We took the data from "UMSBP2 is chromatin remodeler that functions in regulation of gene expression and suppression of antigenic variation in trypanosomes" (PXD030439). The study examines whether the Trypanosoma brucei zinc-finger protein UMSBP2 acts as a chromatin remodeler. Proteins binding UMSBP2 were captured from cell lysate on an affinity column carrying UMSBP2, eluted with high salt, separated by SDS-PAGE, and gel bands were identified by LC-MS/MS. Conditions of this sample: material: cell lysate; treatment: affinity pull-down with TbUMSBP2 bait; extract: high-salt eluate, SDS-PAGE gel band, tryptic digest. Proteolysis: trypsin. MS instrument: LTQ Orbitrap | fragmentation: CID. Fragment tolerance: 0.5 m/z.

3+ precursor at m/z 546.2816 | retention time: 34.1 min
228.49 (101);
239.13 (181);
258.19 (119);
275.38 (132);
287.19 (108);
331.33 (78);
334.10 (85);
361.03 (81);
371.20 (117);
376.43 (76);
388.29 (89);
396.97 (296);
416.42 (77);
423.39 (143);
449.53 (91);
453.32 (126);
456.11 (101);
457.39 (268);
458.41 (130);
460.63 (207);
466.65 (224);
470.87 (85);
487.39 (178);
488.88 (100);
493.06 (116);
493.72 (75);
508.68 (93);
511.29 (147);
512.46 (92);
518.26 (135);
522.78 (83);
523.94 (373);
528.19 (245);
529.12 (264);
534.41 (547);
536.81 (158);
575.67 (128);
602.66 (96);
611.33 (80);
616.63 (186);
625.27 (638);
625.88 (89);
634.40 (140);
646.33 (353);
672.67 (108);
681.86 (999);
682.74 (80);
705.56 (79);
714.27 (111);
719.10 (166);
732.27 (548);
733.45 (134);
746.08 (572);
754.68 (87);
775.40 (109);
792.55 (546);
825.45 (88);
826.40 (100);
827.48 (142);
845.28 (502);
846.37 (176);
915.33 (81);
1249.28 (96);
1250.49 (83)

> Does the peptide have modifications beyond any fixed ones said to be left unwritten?
Yes. What should be reported: oxidation on M10.

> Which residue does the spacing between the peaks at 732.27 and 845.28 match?
The match is leucine or isoleucine (L/I): gap 113.01, residue mass 113.08.

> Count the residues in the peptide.
14 residues in total.

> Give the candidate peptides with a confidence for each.
QFTPEEISAM(ox)VLQK - firm, 99%

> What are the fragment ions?
258.19 → b(2)-H2O+ or y(2)-NH3+
275.38 → y(2)+
371.20 → y(3)-NH3+
388.29 → y(3)+
396.97 → y(7)++
423.39 → b(7)++
453.32 → y(8)++
466.65 → b(8)++
487.39 → y(4)+
518.26 → y(9)++
575.67 → b(10)++
625.27 → b(11)++
634.40 → y(5)+
705.56 → y(6)+
714.27 → b(6)-H2O+
732.27 → b(6)+
733.45 → b(6)+ 13C
746.08 → b(13)++
792.55 → y(7)+
845.28 → b(7)+
846.37 → b(7)+ 13C